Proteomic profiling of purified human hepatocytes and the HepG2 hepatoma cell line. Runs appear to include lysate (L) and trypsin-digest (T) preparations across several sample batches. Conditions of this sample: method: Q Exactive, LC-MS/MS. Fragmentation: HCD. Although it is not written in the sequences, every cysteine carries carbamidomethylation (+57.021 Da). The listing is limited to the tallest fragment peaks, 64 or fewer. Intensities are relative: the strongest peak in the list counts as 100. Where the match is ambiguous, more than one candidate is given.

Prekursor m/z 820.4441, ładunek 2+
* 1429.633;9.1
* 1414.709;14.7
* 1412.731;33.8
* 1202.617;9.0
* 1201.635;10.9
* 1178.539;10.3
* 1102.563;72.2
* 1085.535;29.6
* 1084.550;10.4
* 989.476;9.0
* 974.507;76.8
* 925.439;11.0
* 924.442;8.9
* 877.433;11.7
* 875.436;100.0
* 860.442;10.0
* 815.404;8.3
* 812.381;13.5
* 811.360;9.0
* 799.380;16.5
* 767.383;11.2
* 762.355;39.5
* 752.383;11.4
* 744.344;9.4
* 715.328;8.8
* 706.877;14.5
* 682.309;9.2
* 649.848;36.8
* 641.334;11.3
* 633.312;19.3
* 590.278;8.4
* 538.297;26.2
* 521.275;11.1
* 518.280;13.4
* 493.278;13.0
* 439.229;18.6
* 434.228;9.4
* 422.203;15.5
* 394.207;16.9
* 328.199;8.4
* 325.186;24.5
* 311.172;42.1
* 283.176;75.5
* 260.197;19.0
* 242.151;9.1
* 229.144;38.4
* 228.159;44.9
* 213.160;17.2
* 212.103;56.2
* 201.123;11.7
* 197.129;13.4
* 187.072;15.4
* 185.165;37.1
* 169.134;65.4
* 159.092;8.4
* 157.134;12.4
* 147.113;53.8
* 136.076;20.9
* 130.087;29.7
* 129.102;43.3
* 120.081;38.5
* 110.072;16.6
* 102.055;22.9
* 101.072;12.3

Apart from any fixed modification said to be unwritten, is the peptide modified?
None.

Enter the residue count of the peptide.
Its length is 15 residues.

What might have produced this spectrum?
1. VKGGPVQVLEDEELK, probability 90%

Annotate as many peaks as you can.
imm Q at 101.072, imm E at 102.055, y1-H2O at 129.102, y1-NH3 at 130.087, y1 at 147.113, int GGP at 212.103, y2 at 260.197, int GGPV at 311.172, b4-NH3 at 325.186, y4 at 518.280, y5 at 633.312, y11-NH3²⁺ at 641.334, y11²⁺ at 649.848, y13²⁺ at 706.877, y6-H2O at 744.344, y6 at 762.355, y7 at 875.436, y8 at 974.507, y9-H2O at 1084.550, y9-NH3 at 1085.535, y9 at 1102.563, y10 at 1201.635, y13 at 1412.731

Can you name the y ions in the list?
y1, y2, y4, y5, y6, y7, y8, y9, y10, y11 and y13.

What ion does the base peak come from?
m/z 875.436 corresponds to y7, i.e. the last 7 residues (LEDEELK), charge 1+.

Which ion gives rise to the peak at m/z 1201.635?
The m/z 1201.635 peak is y10, meaning the last 10 residues (VQVLEDEELK), charge 1+.

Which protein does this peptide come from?
Methanethiol oxidase (SELENBP1, Q13228), residues 356 to 370.